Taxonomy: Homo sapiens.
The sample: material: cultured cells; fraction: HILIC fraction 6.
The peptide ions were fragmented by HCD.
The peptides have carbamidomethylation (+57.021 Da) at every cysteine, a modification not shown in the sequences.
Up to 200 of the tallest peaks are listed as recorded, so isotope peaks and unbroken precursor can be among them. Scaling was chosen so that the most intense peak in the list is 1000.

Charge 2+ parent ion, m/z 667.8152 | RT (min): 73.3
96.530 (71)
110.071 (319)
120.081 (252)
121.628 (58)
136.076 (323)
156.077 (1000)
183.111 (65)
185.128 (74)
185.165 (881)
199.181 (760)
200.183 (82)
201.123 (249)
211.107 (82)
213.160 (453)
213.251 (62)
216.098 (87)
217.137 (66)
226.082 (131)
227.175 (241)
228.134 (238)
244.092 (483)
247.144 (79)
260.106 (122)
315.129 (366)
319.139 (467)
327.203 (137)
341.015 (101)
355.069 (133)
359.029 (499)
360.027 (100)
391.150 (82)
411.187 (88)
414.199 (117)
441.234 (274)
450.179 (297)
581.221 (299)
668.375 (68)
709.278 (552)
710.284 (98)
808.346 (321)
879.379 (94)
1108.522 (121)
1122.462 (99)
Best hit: VLNEAVGAMMYH
Conf.: very high
Not ruled out: -
Modifications: none
Elemental formula: C58H91N15O17S2
Bond coverage: 9 of 11
Measured neutral mass: 1333.616 Da
Fragment annotation: Imm-H = 110.071; Imm-Y = 136.076; y(1) = 156.077; a(2) = 185.165; b(2) = 213.160; int NE-28 = 216.098; int NE-18 = 226.082; int LN = 228.134; int NE = 244.092; int GAM = 260.106; int NEA = 315.129; y(2) = 319.139; b(3) = 327.203; int NEAV = 414.199; y(3) = 450.179; y(4) = 581.221; y(6) = 709.278; y(6) isotope = 710.284; y(7) = 808.346; y(8) = 879.379; y(10) = 1122.462